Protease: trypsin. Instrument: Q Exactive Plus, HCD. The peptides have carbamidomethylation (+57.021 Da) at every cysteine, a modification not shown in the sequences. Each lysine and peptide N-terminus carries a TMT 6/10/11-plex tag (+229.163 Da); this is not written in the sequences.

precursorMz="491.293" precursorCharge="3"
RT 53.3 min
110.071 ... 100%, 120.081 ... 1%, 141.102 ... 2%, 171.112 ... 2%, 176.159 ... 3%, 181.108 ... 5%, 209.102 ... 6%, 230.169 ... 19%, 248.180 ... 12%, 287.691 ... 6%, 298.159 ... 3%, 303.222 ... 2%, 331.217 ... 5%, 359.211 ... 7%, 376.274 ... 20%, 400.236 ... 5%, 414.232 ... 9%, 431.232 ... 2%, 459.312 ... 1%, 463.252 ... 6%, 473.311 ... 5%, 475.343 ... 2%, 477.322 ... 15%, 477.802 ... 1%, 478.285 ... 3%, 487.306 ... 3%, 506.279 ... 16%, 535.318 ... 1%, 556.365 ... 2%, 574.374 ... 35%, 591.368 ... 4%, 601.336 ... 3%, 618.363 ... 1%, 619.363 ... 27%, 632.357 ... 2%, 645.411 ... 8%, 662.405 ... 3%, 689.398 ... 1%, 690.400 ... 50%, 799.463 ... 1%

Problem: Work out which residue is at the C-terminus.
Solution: Lysine, K.

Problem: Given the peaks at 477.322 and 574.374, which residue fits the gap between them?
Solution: The gap is 97.052, which matches proline (P), residue mass 97.053.

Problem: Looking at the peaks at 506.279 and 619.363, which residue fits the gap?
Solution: The spacing of 113.084 matches leucine or isoleucine (L/I), whose residue mass is 113.084.

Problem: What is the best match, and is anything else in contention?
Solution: EFLAHAPTK
Assignment confidence: 99%
Other possibilities: -

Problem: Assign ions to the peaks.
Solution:
110.071 → immonium H
120.081 → immonium F
181.108 → internal-AH-CO
209.102 → internal-AH
230.169 → whole tag
287.691 → y3++
331.217 → a1+
359.211 → b1+
376.274 → y1+
414.232 → b5++
459.312 → y2-H2O+
477.322 → y2+
478.285 → a2+
506.279 → b2+
556.365 → y3-H2O+
574.374 → y3+
591.368 → a3+
619.363 → b3+
645.411 → y4+
662.405 → a4+
690.400 → b4+

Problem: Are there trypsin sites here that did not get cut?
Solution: There are none.